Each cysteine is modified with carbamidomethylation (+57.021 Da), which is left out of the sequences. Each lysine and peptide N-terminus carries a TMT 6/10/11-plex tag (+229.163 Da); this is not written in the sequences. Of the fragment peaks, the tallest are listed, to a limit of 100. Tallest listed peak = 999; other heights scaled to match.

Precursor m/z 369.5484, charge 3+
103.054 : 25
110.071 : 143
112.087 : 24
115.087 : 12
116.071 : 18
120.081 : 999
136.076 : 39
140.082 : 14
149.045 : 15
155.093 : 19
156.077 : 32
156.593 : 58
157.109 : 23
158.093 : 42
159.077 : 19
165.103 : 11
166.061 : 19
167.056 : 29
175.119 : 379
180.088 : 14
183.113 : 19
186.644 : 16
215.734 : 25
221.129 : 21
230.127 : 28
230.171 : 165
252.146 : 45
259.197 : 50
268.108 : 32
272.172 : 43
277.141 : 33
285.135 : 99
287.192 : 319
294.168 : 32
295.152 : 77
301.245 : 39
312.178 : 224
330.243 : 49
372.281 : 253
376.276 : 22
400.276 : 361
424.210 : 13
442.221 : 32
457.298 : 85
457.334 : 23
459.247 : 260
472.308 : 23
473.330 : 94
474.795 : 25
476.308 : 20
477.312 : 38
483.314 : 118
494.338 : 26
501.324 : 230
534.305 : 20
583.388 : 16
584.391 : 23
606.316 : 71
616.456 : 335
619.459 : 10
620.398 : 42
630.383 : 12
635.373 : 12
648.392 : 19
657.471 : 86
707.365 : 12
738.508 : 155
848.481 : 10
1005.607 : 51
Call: GLTFFHR, firm
PTMs: only the fixed ones
Molecular formula: C50[13C]4H80N13[15N]O11
Monoisotopic mass: 1105.6236 Da
Mass error: -0.2 ppm
Backbone bonds with an ion: 6 of 6
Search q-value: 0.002
Source protein: Tetratricopeptide repeat protein 13 (TTC13, Q8NBP0)
Location: 290-296
Taxon: Homo sapiens
Residues the ladder does not order: none
Peaks accounted for:
immonium F	120.081
y1+	175.119
b2+	400.276
b1+	287.192
y3+	459.247
a2+	372.281
b3+	501.324
y2+	312.178
intact tag	230.171
immonium H	110.071
b3-H2O+	483.314
internal FH	285.135
a3+	473.330
y2-NH3+	295.152
y4+	606.316
y2++	156.593
a1+	259.197
y1-NH3+	158.093
a4+	620.398
y2-H2O+	294.168
y3-NH3+	442.221
y3++	230.127
immonium R-NH3	112.087
y1-H2O+	157.109
b4+	648.392
b4-H2O+	630.383
y5+	707.365

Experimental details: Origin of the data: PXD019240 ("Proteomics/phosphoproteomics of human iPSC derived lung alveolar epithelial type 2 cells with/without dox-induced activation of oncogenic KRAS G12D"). The sample comes from Homo sapiens. Recorded for this sample: strain: iPSC line with NKX2-1 GFP and SFTPC tdTomato reporters; material: iPSC-derived alveolar epithelial type 2 cells; genotype: doxycycline-inducible KRAS G12D in AAVS1; extract: whole proteome; tmt mix: doxycycline vs vehicle. For digestion, trypsin was used. Acquired on Q Exactive HF-X. The peak lists were processed by MaxQuant, which moves fragments of known charge to their 1+ m/z.